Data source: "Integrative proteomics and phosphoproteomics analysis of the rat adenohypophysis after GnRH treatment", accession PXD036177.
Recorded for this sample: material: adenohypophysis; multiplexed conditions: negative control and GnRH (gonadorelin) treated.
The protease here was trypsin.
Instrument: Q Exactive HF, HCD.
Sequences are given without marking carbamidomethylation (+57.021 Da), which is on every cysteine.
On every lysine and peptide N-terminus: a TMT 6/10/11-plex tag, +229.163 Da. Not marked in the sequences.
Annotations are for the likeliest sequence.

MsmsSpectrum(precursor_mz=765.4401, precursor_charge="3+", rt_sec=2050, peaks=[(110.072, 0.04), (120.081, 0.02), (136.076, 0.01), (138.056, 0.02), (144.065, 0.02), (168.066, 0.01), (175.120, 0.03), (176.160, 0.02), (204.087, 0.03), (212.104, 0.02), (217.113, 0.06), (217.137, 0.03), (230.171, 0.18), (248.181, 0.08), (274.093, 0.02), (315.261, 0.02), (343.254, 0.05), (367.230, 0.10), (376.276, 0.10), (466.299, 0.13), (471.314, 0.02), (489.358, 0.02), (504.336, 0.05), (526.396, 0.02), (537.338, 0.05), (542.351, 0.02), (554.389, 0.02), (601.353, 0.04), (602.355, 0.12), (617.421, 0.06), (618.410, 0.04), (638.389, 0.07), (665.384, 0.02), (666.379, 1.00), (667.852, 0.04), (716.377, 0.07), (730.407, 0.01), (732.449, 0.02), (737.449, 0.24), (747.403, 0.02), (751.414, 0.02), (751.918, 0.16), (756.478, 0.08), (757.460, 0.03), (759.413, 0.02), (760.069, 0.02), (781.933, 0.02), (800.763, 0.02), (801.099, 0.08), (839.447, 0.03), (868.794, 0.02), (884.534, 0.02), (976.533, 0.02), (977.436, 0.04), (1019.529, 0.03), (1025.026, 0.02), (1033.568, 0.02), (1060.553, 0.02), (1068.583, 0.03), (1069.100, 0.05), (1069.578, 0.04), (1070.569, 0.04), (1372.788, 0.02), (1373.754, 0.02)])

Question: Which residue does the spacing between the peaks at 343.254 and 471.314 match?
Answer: Gap: 128.060 | Match: glutamine (Q) | Residue mass: 128.059

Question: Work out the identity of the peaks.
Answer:
- imm Y, 136.076
- whole tag, 230.171
- a1, 315.261
- b1, 343.254
- y1, 376.276
- b2, 471.314
- y2, 504.336
- b3, 542.351
- y3, 617.421
- y7^2+, 638.389
- y4, 732.449
- y10-17^2+, 751.414
- b11^2+, 781.933
- b12^2+, 839.447
- y14^2+, 976.533
- b8, 1019.529
- y8-18, 1372.788

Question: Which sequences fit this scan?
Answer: LQAAYAGDKADDIQK 0.99